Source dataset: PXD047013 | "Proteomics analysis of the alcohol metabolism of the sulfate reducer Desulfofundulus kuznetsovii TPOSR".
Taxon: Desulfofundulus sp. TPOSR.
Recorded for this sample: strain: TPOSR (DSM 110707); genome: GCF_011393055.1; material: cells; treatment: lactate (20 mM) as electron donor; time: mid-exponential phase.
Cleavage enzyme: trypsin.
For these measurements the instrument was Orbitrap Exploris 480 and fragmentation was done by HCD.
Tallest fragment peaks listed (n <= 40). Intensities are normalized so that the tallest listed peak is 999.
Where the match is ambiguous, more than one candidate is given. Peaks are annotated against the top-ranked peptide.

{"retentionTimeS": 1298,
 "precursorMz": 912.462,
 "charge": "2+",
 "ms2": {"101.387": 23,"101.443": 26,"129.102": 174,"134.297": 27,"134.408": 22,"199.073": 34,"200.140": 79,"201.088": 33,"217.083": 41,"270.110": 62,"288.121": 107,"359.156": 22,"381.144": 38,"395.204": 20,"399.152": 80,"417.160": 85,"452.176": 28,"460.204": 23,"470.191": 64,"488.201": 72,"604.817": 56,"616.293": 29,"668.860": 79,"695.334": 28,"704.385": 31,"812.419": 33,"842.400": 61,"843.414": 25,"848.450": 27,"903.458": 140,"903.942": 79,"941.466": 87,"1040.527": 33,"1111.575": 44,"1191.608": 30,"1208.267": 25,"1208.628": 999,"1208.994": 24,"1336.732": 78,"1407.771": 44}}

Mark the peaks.
y3 +GYR = 395.204 | y5 +HY = 695.334 | y6 +F = 842.400 | y7 +V = 941.466 | y8 +V = 1040.527 | y9 +A = 1111.575 | y10 +P = 1208.628 | y10^2 = 604.817 | y11 +K = 1336.732 | y11^2 = 668.860 | y12 +A = 1407.771 | y12^2 = 704.385 | y14^2 +SE = 812.419 | b2 +EA = 201.088 | b3 +S = 288.121 | b4 +E = 417.160 | b5 +A = 488.201 | b6 +K = 616.293 | y10-17 = 1191.608 | b3-18 = 270.110 | b4-18 = 399.152 | b5-18 = 470.191 | a5 = 460.204 | prec-18^2 = 903.458 | prec-17^2 = 903.942 | internal SE-18 = 199.073 | internal AK = 200.140 | internal SE = 217.083 | internal ASEA = 359.156

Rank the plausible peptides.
{"EASEAKPAVVFHYGYR": "secure, 99%"}

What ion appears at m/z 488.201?
The ion b5 gives the peak at m/z 488.201; it corresponds to the first 5 residues (EASEA), charge 1+.

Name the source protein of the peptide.
Thiosulfate reductase / polysulfide reductase chain A (SAMN02745219_00144, A0A1M6AHT1, Desulfofundulus thermosubterraneus), residues 278 to 293.

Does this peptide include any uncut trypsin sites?
None present.